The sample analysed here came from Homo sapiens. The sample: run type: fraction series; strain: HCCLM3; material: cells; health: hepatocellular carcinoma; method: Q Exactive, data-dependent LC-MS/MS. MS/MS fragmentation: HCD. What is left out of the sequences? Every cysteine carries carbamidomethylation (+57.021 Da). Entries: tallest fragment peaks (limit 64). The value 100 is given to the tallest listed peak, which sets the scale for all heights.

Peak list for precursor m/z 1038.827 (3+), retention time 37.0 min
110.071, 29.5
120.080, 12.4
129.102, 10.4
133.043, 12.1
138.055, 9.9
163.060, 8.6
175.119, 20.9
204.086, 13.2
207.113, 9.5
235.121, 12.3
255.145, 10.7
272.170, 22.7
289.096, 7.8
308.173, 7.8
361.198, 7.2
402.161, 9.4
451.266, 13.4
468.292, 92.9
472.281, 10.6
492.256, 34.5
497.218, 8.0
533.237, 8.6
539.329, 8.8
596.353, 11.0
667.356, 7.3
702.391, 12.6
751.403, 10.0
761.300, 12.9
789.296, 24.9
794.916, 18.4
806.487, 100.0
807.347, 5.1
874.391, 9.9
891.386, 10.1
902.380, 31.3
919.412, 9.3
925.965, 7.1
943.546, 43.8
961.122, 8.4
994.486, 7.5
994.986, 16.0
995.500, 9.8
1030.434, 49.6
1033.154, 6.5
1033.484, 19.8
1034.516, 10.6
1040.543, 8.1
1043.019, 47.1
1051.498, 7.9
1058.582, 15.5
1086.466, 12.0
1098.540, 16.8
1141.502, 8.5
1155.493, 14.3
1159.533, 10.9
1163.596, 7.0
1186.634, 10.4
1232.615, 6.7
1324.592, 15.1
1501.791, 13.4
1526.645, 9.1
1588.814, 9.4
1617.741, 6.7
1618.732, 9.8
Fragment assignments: 110.071: immonium H, 120.080: immonium F, 133.043: immonium C(cam), 175.119: y1, 207.113: a2, 235.121: internal PH, 289.096: internal CQ, 451.266: y4-17, 468.292: y4, 472.281: y8^2+, 497.218: internal PHFD, 596.353: y5, 667.356: y11^2+, 751.403: y13^2+, 761.300: a6, 789.296: b6, 794.916: y14^2+, 806.487: y7, 807.347: b13^2+, 874.391: a7, 891.386: b15^2+, 902.380: b7, 925.965: y16^2+, 943.546: y8, 994.486: y17^2+, 994.986: y17^2+ iso1, 1030.434: b8, 1033.154: p-17^3+, 1033.484: p-17^3+ iso1, 1034.516: y18-17^2+, 1043.019: y18^2+, 1058.582: y9, 1086.466: b18^2+, 1098.540: y19-17^2+, 1163.596: y20^2+, 1186.634: y10, 1501.791: y13, 1526.645: b12, 1588.814: y14
Hits:
1) SFCQEHLQPHFDSPAFQDHPLQPPVR - 98%
Mods: only the fixed ones
Molecular formula: C140H200N40O40S
Calculated monoisotopic mass: 3113.4566 Da
Intensity explained: 73%
Backbone bonds with an ion: 15 of 25
Organism: Homo sapiens